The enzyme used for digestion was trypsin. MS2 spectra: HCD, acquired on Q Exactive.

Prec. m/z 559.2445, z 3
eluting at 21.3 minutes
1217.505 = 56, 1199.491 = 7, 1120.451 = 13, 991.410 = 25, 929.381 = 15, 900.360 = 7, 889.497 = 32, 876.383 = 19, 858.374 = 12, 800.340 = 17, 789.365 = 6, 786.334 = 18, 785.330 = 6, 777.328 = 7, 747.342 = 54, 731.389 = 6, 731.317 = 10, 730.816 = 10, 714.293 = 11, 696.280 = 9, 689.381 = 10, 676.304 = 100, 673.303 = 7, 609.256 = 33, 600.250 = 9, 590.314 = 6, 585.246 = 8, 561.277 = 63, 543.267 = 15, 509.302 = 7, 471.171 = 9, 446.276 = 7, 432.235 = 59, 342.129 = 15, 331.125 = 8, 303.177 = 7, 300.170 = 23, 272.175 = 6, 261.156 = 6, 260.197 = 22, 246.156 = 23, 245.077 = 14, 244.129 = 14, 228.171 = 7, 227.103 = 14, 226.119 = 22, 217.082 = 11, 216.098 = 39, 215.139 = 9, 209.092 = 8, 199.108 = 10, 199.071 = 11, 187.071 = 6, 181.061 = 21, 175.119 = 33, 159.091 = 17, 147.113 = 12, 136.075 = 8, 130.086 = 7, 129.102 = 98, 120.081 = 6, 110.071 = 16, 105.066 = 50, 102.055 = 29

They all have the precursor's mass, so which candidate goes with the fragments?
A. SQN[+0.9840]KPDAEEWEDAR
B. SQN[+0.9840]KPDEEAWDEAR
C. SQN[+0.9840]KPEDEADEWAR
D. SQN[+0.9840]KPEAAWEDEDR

Choice C (SQN[+0.9840]KPEDEADEWAR).

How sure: 95%
Identified fragments: 676.304 -> y5 | 561.277 -> y4 | 432.235 -> y3 | 1217.505 -> y10 | 747.342 -> y6 | 216.098 -> b2 | 175.119 -> y1 | 609.256 -> y10^2 | 102.055 -> imm E | 991.410 -> y8 | 246.156 -> y2 | 876.383 -> y7 | 786.334 -> y13-NH3^2 | 800.340 -> b7 | 159.091 -> imm W | 929.381 -> b8 | 342.129 -> internal-PED | 543.267 -> y4-H2O | 244.129 -> internal-N[+0.9840]K | 245.077 -> internal-ED | 227.103 -> internal-PE | 1120.451 -> y9 | 858.374 -> y7-H2O | 199.071 -> b2-NH3 | 217.082 -> internal-ED-CO | 199.108 -> internal-PE-CO | 731.317 -> y12^2 isotope | 730.816 -> y12^2 | 471.171 -> internal-PEDE | 600.250 -> y10-H2O^2 | 209.092 -> internal-PE-H2O | 331.125 -> b3 | 1199.491 -> y10-H2O | 673.303 -> y11^2 | 187.071 -> internal-AD